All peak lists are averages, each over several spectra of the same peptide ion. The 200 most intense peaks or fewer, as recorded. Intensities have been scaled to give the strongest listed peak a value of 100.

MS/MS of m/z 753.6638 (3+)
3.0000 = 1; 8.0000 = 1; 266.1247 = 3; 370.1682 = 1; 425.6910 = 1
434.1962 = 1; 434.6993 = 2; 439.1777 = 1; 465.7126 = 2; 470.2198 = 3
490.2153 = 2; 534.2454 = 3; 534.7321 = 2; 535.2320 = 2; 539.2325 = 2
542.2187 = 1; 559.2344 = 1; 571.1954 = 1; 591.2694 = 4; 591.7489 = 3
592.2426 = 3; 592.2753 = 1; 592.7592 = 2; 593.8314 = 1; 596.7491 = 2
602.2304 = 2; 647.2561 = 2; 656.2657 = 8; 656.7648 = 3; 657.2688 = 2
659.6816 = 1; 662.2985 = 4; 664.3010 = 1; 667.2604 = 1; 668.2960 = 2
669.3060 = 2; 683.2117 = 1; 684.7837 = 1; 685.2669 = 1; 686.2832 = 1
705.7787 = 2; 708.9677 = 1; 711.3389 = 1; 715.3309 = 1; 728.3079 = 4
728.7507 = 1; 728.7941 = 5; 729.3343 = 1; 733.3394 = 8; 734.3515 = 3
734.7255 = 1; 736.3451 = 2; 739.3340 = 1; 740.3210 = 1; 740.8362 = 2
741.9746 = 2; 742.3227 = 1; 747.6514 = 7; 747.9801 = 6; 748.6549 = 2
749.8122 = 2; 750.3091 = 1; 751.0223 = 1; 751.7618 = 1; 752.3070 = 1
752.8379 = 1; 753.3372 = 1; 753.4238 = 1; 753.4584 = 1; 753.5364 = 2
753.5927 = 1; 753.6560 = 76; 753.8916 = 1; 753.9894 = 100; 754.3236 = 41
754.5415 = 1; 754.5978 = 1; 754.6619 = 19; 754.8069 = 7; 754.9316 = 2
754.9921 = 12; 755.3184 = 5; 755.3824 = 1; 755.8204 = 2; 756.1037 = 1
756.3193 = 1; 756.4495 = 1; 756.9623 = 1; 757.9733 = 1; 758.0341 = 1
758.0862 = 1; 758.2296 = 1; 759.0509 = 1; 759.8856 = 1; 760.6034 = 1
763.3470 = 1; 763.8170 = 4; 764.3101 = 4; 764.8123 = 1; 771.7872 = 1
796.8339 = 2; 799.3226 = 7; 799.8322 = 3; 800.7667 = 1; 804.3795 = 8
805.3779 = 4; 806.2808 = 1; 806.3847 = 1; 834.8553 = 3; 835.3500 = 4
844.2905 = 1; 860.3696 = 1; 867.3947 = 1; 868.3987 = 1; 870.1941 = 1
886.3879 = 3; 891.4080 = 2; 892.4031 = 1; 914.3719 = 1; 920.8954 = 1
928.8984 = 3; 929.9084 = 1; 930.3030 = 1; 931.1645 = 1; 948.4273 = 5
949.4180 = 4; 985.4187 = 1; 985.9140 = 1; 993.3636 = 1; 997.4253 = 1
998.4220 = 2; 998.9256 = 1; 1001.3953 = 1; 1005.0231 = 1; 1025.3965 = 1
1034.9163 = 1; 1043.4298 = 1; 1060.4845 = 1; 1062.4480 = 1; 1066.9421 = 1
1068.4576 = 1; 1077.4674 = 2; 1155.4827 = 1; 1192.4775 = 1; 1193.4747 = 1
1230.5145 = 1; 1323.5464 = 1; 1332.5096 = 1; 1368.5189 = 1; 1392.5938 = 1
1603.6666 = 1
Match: HQHHQAQAEDEGSAAATAEDR, firm, 99%
PTMs: none
Calculated mass: 2257.9697 Da
Matched intensity: 76%
Bonds covered: 17 of 20
Peak identities: 490.2153: y4 | 591.2694: y5 | 662.2985: y6 | 733.3394: y7 | 804.3795: y8 | 891.4080: y9 | 948.4273: y10 | 1077.4674: y11 | 539.2325: y11++ | 1192.4775: y12 | 596.7491: y12++ | 1392.5938: y14 | 860.3696: y17++ | 928.8984: y18++ | 997.4253: y19++ | 266.1247: b2 | 668.2960: b5 | 739.3340: b6 | 370.1682: b6++ | 867.3947: b7 | 434.1962: b7++ | 534.2454: b9++ | 591.7489: b10++ | 656.2657: b11++ | 684.7837: b12++ | 728.3079: b13++ | 763.8170: b14++ | 799.3226: b15++ | 834.8553: b16++ | 920.8954: b18++ | 985.4187: b19++ | 715.3309: y7-H2O | 465.7126: y10-H2O++ | 425.6910: b7-NH3++ | 647.2561: b11-H2O++ | 711.3389: a6 | 747.6514: precursor-H2O+++ | 753.6560: precursor+++ | 434.6993: b7++ iso1 | 592.2426: b10++ iso1 | 592.2753: y5 iso1 | 656.7648: b11++ iso1 | 657.2688: b11++ iso2 | 734.3515: y7 iso1 | 747.9801: precursor-H2O+++ iso1 | 753.9894: precursor+++ iso1 | 754.3236: precursor+++ iso2 | 754.6619: precursor+++ iso3 | 764.3101: b14++ iso1 | 764.8123: b14++ iso2 | 799.8322: b15++ iso1 | 805.3779: y8 iso1 | 806.3847: y8 iso2 | 835.3500: b16++ iso1 | 868.3987: b7 iso1 | 892.4031: y9 iso1 | 949.4180: y10 iso1 | 985.9140: b19++ iso1 | 1193.4747: y12 iso1

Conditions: Sample origin: Zea mays. For these spectra the fragmentation method was CID.